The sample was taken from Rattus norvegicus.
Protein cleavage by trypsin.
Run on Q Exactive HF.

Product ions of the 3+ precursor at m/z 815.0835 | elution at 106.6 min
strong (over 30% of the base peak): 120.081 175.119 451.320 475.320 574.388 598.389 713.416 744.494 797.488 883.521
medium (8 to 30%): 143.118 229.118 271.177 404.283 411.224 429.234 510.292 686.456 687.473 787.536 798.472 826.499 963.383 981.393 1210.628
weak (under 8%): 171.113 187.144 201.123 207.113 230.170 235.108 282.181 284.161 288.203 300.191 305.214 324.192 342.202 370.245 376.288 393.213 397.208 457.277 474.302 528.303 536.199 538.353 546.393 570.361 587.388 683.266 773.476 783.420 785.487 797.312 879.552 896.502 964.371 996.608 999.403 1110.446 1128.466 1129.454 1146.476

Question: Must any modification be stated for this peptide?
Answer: Yes, report a TMTpro tag on K19.

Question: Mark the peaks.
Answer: [(120.081, "imm(F)"), (207.113, "a(2)"), (235.108, "b(2)"), (305.214, "cleaved tag"), (451.320, "y(1)"), (598.389, "y(2)"), (713.416, "y(3)"), (826.499, "y(4)"), (883.521, "y(5)"), (981.393, "b(9)-H2O"), (996.608, "y(6)"), (999.403, "b(9)"), (1128.466, "b(10)-H2O"), (1129.454, "b(10)-NH3"), (1146.476, "b(10)")]

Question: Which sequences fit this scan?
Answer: FSEDAFNSTFISTIGIDFK[+304.2071]
Estimated probability: 0.99

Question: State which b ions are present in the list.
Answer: b2, b9 and b10.

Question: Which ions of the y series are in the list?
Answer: y1, y2, y3, y4, y5 and y6.

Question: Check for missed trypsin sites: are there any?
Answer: There are none.